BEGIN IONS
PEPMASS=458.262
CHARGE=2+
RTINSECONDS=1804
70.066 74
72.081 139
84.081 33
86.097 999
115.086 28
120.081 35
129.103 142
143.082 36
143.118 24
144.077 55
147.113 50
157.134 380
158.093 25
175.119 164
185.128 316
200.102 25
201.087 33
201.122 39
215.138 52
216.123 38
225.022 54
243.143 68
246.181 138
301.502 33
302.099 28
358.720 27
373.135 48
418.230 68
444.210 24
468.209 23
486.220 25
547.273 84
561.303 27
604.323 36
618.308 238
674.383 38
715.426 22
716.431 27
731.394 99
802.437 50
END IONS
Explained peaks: imm L/I = 86.097, a2 = 157.134, b2 = 185.128, y6 = 618.308, y1-H2O = 129.103, imm V = 72.081, y2 = 246.181, y7 = 731.394, y5 = 547.273, y4 = 418.230, y1 = 147.113, y8 = 802.437, internal-AEGD = 373.135, imm K-NH3 = 84.081, internal-AE = 201.087, internal-EGD = 302.099
Peptide: LAIAEGDVK (0.99)
Modifications: none
Backbone bonds with an ion: 7 of 8
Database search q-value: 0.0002
Observed mass: 914.509 Da
Order not fixed by the main ion series: G6-D7

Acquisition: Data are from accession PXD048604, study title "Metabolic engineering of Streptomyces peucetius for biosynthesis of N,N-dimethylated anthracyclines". Taxon: Streptomyces peucetius subsp. caesius. Peptides were produced with trypsin as the protease. Note that the data were acquired on Q Exactive HF with HCD fragmentation.